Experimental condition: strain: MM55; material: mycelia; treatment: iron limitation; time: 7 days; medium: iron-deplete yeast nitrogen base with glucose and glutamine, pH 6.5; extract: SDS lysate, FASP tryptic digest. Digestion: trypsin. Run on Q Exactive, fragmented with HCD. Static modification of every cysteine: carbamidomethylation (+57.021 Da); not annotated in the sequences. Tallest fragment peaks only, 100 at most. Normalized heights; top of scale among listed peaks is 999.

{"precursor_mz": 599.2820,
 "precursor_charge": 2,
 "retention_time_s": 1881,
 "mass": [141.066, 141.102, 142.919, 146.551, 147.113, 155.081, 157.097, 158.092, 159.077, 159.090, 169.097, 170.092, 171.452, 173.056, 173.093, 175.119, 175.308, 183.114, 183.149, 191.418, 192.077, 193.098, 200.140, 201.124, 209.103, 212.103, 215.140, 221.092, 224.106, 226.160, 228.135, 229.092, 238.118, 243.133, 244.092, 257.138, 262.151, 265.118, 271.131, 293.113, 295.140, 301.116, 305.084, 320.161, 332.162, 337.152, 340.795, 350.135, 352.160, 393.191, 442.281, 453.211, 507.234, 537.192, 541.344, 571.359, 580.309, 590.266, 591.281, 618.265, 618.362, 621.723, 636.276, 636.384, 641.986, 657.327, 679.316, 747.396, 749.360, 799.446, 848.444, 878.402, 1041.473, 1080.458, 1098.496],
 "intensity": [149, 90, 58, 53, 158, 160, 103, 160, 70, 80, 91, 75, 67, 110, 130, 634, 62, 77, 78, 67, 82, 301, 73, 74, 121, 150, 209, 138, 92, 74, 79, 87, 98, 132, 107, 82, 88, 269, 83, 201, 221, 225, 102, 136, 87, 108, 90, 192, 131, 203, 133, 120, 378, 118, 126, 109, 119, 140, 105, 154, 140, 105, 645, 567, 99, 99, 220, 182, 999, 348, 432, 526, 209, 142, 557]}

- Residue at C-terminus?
  Arginine (R).

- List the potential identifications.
    VGYEIENMSR - very strong

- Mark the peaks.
  175.119 [y1], 262.151 [y2], 393.191 [y3], 507.234 [y4], 636.276 [y5], 749.360 [y6], 878.402 [y7], 1041.473 [y8], 1098.496 [y9], 157.097 [b2], 320.161 [b3], 158.092 [y1-NH3], 618.265 [y5-H2O], 350.135 [int. GYE]